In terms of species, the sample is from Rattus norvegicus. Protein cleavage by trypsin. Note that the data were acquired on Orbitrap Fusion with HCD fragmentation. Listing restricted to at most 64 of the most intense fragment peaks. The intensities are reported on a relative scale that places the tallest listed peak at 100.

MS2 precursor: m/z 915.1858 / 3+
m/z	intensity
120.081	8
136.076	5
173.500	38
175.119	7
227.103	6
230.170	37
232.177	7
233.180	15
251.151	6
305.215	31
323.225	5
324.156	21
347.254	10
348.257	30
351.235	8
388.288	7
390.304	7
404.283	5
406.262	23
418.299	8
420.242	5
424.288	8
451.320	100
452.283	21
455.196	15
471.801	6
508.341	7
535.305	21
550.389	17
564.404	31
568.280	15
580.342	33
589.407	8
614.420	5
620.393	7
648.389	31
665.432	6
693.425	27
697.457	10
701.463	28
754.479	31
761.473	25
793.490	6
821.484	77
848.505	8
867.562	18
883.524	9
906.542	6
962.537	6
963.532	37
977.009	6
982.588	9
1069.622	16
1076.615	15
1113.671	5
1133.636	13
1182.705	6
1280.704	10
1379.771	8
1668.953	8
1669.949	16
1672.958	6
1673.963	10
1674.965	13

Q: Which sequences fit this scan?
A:
1) [+304.2071]-FQIQPPEMIIEGNQLHIK[+304.2071], very high

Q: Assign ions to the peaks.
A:
- 451.320: y1
- 564.404: y2
- 701.463: y3
- 351.235: y3++
- 471.801: y5++
- 1113.671: y7
- 452.283: b1
- 580.342: b2
- 693.425: b3
- 821.484: b4
- 424.288: a1
- 665.432: a3
- 793.490: a4
- 324.156: int. PPE
- 455.196: int. PPEM
- 568.280: int. PPEMI
- 120.081: F immonium
- 305.215: intact tag